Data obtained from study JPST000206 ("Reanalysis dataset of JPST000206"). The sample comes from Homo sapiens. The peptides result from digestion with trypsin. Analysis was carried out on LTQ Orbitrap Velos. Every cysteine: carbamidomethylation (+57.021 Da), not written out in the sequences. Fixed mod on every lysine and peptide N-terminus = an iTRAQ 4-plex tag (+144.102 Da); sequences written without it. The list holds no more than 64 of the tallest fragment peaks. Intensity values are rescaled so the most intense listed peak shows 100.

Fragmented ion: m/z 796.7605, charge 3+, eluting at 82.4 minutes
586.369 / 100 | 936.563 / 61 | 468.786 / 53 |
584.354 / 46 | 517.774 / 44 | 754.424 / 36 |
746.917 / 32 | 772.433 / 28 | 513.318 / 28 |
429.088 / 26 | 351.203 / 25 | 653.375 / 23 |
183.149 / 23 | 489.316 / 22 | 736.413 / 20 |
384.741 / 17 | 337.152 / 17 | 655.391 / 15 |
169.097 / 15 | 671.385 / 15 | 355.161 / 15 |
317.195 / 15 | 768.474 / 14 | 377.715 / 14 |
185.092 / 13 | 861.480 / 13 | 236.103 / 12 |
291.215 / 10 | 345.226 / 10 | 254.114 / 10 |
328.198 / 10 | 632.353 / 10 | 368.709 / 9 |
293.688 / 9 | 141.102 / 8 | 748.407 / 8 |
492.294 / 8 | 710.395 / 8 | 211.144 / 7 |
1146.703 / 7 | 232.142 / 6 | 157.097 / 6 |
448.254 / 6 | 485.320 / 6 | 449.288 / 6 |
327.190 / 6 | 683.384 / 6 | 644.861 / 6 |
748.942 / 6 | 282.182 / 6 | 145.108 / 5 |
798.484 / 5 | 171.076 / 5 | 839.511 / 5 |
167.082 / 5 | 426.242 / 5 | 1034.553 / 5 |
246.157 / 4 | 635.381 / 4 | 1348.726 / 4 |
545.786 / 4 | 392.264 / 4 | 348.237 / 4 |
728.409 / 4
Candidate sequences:
#1 TAPVASTPSSTPIPALS[+79.9663]PPTK - 0.99
Modifications: phosphorylation on S17
Molecular formula: C98[13C]6H175N24[15N]2O35P
Precursor mass error: +0.2 ppm
Intensity explained: 68%
Bonds covered: 11 of 20
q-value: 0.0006
From protein: Pogo transposable element with ZNF domain (POGZ, Q7Z3K3)
Protein positions: 429-449
Protein's organism: Homo sapiens
Residues the ladder does not order: P3-V4, P8-I13, P14-S17
Peak annotations: AP-CO internal = 141.102, cleaved tag = 145.108, PS-CO internal = 157.097, PS-H2O internal = 167.082, AP internal = 169.097, PI-CO internal = 183.149, PS internal = 185.092, PI internal = 211.144, b1 = 246.157, IPA internal = 282.182, y1 = 291.215, y4++ = 293.688, b2 = 317.195, y5-H3PO4++ = 328.198, y6-H3PO4++ = 384.741, y2 = 392.264, y8-H3PO4++ = 468.786, a4 = 485.320, y3 = 489.316, b4 = 513.318, y8++ = 517.774, b5 = 584.354, y4 = 586.369, b6-H2O = 653.375, y5-H3PO4 = 655.391, b6 = 671.385, b7-H2O = 754.424, y6-H3PO4 = 768.474, b7 = 772.433, y7-H3PO4 = 839.511, y8-H3PO4 = 936.563, y10-H3PO4 = 1146.703